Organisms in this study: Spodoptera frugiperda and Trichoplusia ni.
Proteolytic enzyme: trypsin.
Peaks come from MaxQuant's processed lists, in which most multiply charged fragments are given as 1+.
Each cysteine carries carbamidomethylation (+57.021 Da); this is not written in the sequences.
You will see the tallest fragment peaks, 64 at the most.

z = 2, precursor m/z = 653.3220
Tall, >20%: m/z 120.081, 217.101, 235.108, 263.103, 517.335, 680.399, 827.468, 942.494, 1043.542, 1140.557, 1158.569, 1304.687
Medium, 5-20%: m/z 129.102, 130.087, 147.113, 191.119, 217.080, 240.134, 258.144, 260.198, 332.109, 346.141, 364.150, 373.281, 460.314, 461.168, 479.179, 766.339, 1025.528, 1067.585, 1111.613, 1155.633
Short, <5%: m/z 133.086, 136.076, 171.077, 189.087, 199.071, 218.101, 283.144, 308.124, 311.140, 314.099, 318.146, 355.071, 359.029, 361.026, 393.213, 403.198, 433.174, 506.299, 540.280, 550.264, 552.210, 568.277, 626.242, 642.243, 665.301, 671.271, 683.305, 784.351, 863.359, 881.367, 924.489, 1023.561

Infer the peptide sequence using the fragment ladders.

Precursor (2+) at m/z 653.3220: neutral mass 1304.629 Da.

y series read C-terminus first; origin at water plus a proton (19.018):
y1 147.113: +128.095 = K
y2 260.198: +113.085 = L/I
y3 373.281: +113.083 = L/I
y4 460.314: +87.033 = S
y5 517.335: +57.021 = G
y6 680.399: +163.064 = Y
y7 827.468: +147.069 = F
y8 942.494: +115.026 = D
y9 1043.542: +101.048 = T
y10 1158.569: +115.027 = D
Mass difference, last y ion to MH+: 147.07 = F

Series: b; read from: N-terminus; start: a proton (1.007):
b2 263.103: +262.096 = tentatively D + F, or M + M, order unknown
b3 364.150: +101.047 = T
b4 479.179: +115.029 = D
b5 626.242: +147.063 = F

Assigned peptide FDTDFYGSLLK, theoretical mass 1304.629 Da. Caveat: nothing in these steps tells L from I.

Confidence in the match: confident, 99%
Identified fragments: Imm-F 120.081, y1-18 129.102, y1-17 130.087, Imm-Y 136.076, y1 147.113, DT-28 internal 189.087, DT-18 internal 199.071, DT internal 217.080, a2 235.108, GSL-18 internal 240.134, GSL internal 258.144, y2 260.198, b2 263.103, FY-28 internal 283.144, YGS internal 308.124, FY internal 311.140, DTD-18 internal 314.099, DTD internal 332.109, b3-18 346.141, b3 364.150, y3 373.281, y4 460.314, b4-18 461.168, b4 479.179, y5 517.335, b5 626.242, y6 680.399, y7 827.468, y8-18 924.489, y8 942.494, y9-18 1025.528, y9 1043.542, y10-18 1140.557, y10 1158.569